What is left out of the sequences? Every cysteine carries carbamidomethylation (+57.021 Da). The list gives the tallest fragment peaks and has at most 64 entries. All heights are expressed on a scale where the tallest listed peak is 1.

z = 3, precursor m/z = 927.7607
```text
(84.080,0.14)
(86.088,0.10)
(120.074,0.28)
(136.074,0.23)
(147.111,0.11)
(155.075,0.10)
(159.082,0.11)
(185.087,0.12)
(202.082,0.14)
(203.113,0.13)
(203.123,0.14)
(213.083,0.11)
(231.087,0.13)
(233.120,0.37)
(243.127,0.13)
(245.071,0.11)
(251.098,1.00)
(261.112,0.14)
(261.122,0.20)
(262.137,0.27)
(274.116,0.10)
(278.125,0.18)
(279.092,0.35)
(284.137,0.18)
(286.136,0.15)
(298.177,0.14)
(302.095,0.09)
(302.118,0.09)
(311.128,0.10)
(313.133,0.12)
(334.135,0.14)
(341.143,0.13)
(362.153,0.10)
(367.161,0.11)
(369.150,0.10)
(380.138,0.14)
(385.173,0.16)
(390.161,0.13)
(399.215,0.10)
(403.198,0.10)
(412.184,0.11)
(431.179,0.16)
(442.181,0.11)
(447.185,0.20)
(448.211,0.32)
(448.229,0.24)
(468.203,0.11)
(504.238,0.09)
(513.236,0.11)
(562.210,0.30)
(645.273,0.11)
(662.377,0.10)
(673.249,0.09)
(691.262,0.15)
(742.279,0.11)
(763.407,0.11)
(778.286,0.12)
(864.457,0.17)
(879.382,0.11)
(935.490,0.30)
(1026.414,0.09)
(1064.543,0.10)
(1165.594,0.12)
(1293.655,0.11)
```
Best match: NYTPYEGDESFLAGATEATTTLWDK picked at isotope +1 [80%] / N[Deamidated]YTPYEGDESFLAGATEATTTLWDK [10%]
The 1 Da shift has two readings: isotope or deamidation.
Organism: Escherichia coli
Ion assignments, taking the likeliest candidate:
```text
(84.080,0.14) ?
(86.088,0.10) ?
(120.074,0.28) ?
(136.074,0.23) imm(Y)
(147.111,0.11) y1+
(155.075,0.10) ?
(159.082,0.11) ?
(185.087,0.12) ?
(202.082,0.14) ?
(203.113,0.13) ?
(203.123,0.14) ?
(213.083,0.11) ?
(231.087,0.13) ?
(233.120,0.37) ?
(243.127,0.13) ?
(245.071,0.11) ?
(251.098,1.00) ?
(261.112,0.14) ?
(261.122,0.20) ?
(262.137,0.27) y2+
(274.116,0.10) ?
(278.125,0.18) ?
(279.092,0.35) ?
(284.137,0.18) ?
(286.136,0.15) ?
(298.177,0.14) ?
(302.095,0.09) ?
(302.118,0.09) ?
(311.128,0.10) ?
(313.133,0.12) ?
(334.135,0.14) ?
(341.143,0.13) ?
(362.153,0.10) ?
(367.161,0.11) ?
(369.150,0.10) ?
(380.138,0.14) ?
(385.173,0.16) ?
(390.161,0.13) ?
(399.215,0.10) ?
(403.198,0.10) ?
(412.184,0.11) ?
(431.179,0.16) ?
(442.181,0.11) ?
(447.185,0.20) ?
(448.211,0.32) y3+
(448.229,0.24) ?
(468.203,0.11) ?
(504.238,0.09) ?
(513.236,0.11) ?
(562.210,0.30) ?
(645.273,0.11) ?
(662.377,0.10) ?
(673.249,0.09) ?
(691.262,0.15) ?
(742.279,0.11) ?
(763.407,0.11) y6+
(778.286,0.12) ?
(864.457,0.17) y7+
(879.382,0.11) ?
(935.490,0.30) y8+
(1026.414,0.09) ?
(1064.543,0.10) y9+
(1165.594,0.12) y10+
(1293.655,0.11) y12+
```

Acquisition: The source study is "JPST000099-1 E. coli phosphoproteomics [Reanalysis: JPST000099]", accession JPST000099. Origin (species): Escherichia coli. Sample details: extract: phosphopeptide enrichment. The sample was digested using trypsin. Data were collected on TripleTOF 5600.